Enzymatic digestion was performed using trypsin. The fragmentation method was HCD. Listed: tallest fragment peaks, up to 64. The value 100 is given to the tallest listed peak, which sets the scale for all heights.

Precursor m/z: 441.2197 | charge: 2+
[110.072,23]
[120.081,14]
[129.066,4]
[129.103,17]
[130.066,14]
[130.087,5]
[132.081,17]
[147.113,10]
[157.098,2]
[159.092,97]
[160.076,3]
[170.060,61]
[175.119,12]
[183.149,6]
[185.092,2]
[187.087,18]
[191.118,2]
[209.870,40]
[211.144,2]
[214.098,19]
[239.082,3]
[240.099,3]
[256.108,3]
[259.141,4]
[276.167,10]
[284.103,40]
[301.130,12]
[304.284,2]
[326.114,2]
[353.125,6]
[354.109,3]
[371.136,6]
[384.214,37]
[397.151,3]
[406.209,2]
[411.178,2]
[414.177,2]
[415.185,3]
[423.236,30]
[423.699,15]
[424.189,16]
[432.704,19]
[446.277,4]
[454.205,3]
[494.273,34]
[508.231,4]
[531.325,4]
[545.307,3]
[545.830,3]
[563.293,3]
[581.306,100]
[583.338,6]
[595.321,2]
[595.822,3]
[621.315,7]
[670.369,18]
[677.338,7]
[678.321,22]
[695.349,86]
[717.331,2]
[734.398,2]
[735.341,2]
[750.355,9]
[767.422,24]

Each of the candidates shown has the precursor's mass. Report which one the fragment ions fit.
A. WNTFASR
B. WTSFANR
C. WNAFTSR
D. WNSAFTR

Result: D, WNSAFTR. Matches among the b and y ions: 4 for A, 2 for B, 4 for C and 7 for D.

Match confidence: very strong
Fragment matches: 120.081 [Imm-F]; 159.092 [Imm-W]; 175.119 [y1]; 259.141 [y2-NH3]; 276.167 [y2]; 284.103 [b2-NH3]; 301.130 [b2]; 371.136 [b3-NH3]; 406.209 [y3-NH3]; 423.236 [y3]; 432.704 [p-NH3++]; 494.273 [y4]; 563.293 [y5-H2O]; 581.306 [y5]; 677.338 [y6-H2O]; 678.321 [y6-NH3]; 695.349 [y6]